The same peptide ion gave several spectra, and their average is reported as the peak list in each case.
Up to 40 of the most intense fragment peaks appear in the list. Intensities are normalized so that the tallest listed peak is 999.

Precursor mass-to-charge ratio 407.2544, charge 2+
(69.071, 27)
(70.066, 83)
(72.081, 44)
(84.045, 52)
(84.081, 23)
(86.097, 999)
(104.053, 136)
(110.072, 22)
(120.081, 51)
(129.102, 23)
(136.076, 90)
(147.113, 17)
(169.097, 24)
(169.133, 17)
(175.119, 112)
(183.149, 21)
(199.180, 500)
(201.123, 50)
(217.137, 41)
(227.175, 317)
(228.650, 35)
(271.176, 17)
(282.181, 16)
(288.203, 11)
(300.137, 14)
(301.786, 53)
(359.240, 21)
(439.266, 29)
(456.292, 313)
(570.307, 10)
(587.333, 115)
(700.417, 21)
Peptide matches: {"ILMPALR": "99%"}
PTMs: none
Chemical formula: C37H68N10O8S
Calculated monoisotopic mass: 812.4942 Da
Taxon: Escherichia coli
Residues whose order the peaks leave open: none
Fragment ions: 70.066: imm(P) | 86.097: imm(L/I) | 104.053: imm(M) | 169.097: int PA | 175.119: y1 | 199.180: a2 | 227.175: b2 | 228.650: y4++ | 271.176: y2-NH3 | 282.181: int PAL | 288.203: y2 | 300.137: int MPA | 359.240: y3 | 439.266: y4-NH3 | 456.292: y4 | 570.307: y5-NH3 | 587.333: y5 | 700.417: y6

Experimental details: The sample was taken from Escherichia coli. Spectra were acquired by HCD fragmentation.